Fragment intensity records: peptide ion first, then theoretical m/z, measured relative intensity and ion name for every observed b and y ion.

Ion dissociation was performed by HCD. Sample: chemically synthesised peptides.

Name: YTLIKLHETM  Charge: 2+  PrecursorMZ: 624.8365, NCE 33
150.058 52 y1+
251.106 67 y2+
265.118 100 b2+
378.202 22 b3+
379.697 6 y6++
380.149 5 y3+
435.266 13 b7++
436.239 10 y7++
491.286 11 b4+
492.781 39 y8++
499.787 27 b8++
517.208 62 y4+
543.305 42 y9++
550.311 28 b9++
630.292 37 y5+
732.465 11 b6+
758.387 83 y6+
869.524 17 b7+
871.471 82 y7+
984.555 69 y8+
998.567 15 b8+
1085.602 22 y9+

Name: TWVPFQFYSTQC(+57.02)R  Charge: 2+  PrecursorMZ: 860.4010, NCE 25
288.134 100 b2+
335.150 2 y2+
387.203 24 b3+
463.208 2 y3+
545.243 2 y8++
564.256 3 y4+
618.777 2 y9++
651.288 10 y5+
667.303 93 y10++
716.838 33 y11++
759.382 2 b6+
814.351 11 y6+
906.451 1 b7+
961.420 15 y7+
1089.478 9 y8+
1236.547 4 y9+
1333.599 99 y10+
1432.668 8 y11+

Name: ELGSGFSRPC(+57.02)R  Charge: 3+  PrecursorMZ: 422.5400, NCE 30
175.119 6 y1+
338.171 7 y5++
411.706 11 y6++
432.202 10 y3+
440.216 39 y7++
483.732 15 y8++
512.243 100 y9++
568.785 6 y10++

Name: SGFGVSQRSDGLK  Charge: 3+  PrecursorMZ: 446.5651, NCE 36
145.061 38 b2+
147.113 100 y1+
159.113 2 y3++
260.197 12 y2+
292.129 5 b3+
317.218 52 y3+
349.151 5 b4+
402.222 2 y7++
432.245 2 y4+
445.738 44 y8++
495.272 23 y9++
519.277 8 y5+
523.783 100 y10++
597.317 19 y11++
625.828 7 y12++
675.378 8 y6+
803.437 12 y7+
890.469 77 y8+
906.443 2 b9+
989.537 6 y9+
1046.559 26 y10+

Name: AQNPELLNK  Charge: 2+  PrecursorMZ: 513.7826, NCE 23
147.113 2 y1+
200.103 66 b2+
261.156 6 y2+
314.146 22 b3+
357.213 3 y6++
374.240 3 y3+
414.235 8 y7++
478.264 5 y8++
487.324 4 y4+
616.366 2 y5+
653.325 2 b6+
713.419 71 y6+
766.409 2 b7+
827.462 100 y7+

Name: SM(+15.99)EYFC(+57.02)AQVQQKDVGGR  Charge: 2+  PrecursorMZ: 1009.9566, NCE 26
235.075 16 b2+
289.162 54 y3+
364.117 38 b3+
388.230 100 y4+
503.257 70 y5+
527.181 54 b4+
631.352 38 y6+
673.336 14 y12++
674.249 33 b5+
746.870 19 y13++
759.411 52 y7+
828.402 79 y14++
834.280 11 b6+
887.469 90 y8+
892.923 81 y15++
905.317 11 b7+
986.538 62 y9+
1033.375 35 b8+
1114.596 47 y10+
1132.444 14 b9+
1185.633 53 y11+
1345.664 56 y12+
1492.733 34 y13+
1631.683 17 b13+

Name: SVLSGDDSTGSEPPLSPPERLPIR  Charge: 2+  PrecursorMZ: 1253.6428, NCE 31
175.119 11 y1+
187.108 1 b2+
300.192 2 b3+
385.256 7 y3+
498.340 4 y4+
559.272 1 b6+
654.441 9 y5+
674.299 1 b7+
686.409 89 y12++
750.930 2 y13++
794.446 1 y14++
822.957 6 y15++
873.481 4 y16++
916.997 100 y17++
974.510 61 y18++
977.589 9 y8+
1006.432 1 b11+
1032.024 2 y19++
1060.535 3 y20++
1064.621 2 y9+
1104.051 3 y21++
1135.475 8 b12+
1160.593 3 y22++
1371.811 26 y12+
1529.697 3 b16+